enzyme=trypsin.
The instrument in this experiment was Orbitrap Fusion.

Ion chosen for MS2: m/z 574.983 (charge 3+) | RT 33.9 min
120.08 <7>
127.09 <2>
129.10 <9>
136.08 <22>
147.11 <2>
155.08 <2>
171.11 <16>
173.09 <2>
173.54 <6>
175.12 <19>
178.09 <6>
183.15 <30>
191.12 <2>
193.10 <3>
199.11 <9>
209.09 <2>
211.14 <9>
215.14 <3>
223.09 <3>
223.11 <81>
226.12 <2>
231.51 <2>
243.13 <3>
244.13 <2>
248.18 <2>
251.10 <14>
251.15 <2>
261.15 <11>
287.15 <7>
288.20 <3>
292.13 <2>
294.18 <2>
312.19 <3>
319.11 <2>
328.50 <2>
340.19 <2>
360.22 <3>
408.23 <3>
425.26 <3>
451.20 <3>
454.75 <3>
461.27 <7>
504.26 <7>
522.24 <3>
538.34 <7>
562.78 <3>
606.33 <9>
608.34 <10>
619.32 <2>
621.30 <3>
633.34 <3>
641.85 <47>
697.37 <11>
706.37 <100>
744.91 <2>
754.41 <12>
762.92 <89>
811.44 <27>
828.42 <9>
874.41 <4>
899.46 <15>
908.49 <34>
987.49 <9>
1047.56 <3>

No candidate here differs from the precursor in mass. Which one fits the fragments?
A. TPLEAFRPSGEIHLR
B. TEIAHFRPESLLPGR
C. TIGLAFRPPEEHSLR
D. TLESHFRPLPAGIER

The answer is A, TPLEAFRPSGEIHLR. b and y ions with a match: 13 for A, 2 for B, 5 for C and 3 for D.

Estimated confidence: 0.99
Annotated peaks: immonium F 120.08, a2 171.11, y1 175.12, internal-PL-CO 183.15, b2 199.11, internal-PL 211.14, internal-LE-CO 215.14, internal-LE 243.13, internal-IH 251.15, y2 288.20, b3-H2O 294.18, b3 312.19, internal-PLE 340.19, y3-NH3 408.23, y3 425.26, y8++ 454.75, internal-EAFR 504.26, y4 538.34, y10++ 606.33, y11-NH3++ 633.34, y11++ 641.85, y12-H2O++ 697.37, y12++ 706.37, y13-NH3++ 754.41, y13++ 762.92, y7 811.44, y8 908.49, y9-NH3 1047.56